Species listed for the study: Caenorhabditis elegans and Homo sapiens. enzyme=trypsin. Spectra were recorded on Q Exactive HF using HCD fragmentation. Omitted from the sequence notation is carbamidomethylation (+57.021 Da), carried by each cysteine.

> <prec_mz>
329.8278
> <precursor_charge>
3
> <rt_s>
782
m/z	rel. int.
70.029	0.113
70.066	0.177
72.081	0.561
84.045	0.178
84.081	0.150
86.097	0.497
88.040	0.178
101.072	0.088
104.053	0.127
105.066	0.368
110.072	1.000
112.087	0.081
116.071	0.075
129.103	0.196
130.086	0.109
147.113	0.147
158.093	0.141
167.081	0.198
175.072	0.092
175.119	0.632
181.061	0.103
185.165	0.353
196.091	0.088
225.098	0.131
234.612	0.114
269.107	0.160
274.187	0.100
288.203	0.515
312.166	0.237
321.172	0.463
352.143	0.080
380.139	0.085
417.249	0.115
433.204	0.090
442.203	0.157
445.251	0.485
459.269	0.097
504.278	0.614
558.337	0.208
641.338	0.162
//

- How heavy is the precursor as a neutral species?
  The calculation (m/z − 1.00728) × 3 returns 986.462 Da.

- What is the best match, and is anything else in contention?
  SQMHSELR
Certainty: 0.99
Competing matches: -

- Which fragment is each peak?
  imm E-H2O = 84.045, imm L/I = 86.097, imm Q = 101.072, imm M = 104.053, imm H = 110.072, imm R-NH3 = 112.087, y1-NH3 = 158.093, y1 = 175.119, internal-HS = 225.098, internal-MH = 269.107, y2 = 288.203, y5-H2O²⁺ = 312.166, y5²⁺ = 321.172, y3 = 417.249, y4 = 504.278, y5 = 641.338

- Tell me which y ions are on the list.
  y1, y2, y3, y4 and y5.

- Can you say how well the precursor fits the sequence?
  Taking 329.8274 as the calculated m/z, the error equals +1.2 ppm.